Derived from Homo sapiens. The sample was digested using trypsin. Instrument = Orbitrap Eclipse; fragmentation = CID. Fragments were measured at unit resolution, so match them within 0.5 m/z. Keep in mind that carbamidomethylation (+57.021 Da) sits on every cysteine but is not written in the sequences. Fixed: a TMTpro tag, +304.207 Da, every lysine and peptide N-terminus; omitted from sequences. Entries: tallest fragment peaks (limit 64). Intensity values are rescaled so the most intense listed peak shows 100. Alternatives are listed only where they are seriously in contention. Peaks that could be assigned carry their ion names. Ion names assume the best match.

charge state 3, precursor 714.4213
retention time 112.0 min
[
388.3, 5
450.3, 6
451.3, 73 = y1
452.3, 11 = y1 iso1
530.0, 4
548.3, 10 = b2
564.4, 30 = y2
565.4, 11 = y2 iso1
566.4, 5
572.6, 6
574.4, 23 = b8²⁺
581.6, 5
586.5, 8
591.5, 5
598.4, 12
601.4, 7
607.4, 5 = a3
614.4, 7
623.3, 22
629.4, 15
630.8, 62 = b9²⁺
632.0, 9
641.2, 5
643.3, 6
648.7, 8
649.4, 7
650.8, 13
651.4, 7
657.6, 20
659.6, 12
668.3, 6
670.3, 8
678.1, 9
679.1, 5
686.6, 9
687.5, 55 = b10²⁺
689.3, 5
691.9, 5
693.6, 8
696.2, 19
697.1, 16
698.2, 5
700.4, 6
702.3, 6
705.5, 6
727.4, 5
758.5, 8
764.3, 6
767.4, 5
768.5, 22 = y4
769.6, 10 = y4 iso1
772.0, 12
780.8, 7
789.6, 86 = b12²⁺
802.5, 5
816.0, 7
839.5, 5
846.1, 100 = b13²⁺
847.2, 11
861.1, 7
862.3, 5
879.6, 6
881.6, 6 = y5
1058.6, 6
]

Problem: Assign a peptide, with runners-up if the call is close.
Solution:
1. NESNLGDLLLGFLK - 0.99

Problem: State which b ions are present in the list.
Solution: b2, b8, b9, b10, b12 and b13.

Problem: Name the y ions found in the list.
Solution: y1, y2, y4 and y5.

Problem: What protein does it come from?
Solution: Poly(A) RNA polymerase GLD2 (TENT2, Q6PIY7), residues 383 to 396.

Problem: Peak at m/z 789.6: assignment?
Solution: It is b12²⁺ at m/z 789.6: the first 12 residues (NESNLGDLLLGF), charge 2+.